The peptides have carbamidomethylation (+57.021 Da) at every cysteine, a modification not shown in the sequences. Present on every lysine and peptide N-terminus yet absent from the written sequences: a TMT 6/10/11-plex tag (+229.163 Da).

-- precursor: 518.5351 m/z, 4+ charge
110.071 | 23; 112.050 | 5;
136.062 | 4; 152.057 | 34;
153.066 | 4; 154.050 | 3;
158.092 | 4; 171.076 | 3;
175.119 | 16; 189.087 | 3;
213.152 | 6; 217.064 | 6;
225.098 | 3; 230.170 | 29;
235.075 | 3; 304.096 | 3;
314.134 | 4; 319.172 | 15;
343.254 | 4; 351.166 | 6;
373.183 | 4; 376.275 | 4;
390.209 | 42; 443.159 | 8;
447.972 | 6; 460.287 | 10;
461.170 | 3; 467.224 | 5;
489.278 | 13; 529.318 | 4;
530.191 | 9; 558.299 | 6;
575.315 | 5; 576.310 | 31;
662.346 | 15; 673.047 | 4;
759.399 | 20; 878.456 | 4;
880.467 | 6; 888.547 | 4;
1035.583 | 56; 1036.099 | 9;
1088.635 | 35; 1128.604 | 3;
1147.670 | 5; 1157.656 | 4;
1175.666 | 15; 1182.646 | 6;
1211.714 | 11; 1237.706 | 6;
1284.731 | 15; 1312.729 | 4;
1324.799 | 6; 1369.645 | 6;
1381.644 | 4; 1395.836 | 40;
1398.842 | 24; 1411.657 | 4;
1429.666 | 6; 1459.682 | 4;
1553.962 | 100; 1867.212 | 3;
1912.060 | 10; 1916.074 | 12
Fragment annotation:
  175.119 y1+
  460.287 y4+
  575.315 y5+
  662.346 y6+
  759.399 y7+
  529.318 b3+
  1088.635 b6+
  1175.666 b7+
  1312.729 b8+
  158.092 y1-NH3+
  878.456 y8-H2O+
  1157.656 b7-H2O+
  1147.670 a7+
  1284.731 a8+
  110.071 immonium H
  230.170 cleaved tag
Interpretation: ALDKSDSHPSDALTR
ID confidence: very strong
Not ruled out: -
PTMs: only the fixed ones
Chemical formula: C82[13C]8H149N23[15N]2O30
Calculated mass: 2070.1111 Da
Matched intensity: 27%
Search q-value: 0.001
Cleavage: one end was not made by the enzyme
Residues whose order the peaks leave open: A1-D3, K4-D6, A12-T14

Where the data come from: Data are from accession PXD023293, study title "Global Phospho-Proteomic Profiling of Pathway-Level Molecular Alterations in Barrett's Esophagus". The sample was obtained from Homo sapiens. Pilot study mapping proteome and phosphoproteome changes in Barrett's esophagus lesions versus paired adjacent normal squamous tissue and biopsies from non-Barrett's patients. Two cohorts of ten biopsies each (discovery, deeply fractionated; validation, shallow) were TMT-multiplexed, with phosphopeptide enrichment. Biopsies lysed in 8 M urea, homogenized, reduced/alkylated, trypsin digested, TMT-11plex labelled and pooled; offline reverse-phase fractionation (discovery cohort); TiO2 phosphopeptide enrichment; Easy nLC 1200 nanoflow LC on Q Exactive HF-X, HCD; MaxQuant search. Experimental condition: material: esophageal biopsy; multiplexed: Barrett's esophagus, paired adjacent normal and non-Barrett's control biopsies. Digestion: trypsin. The data come from Q Exactive HF-X. Multiply charged fragments may be listed at their singly charged m/z, since the data were charge-deconvoluted.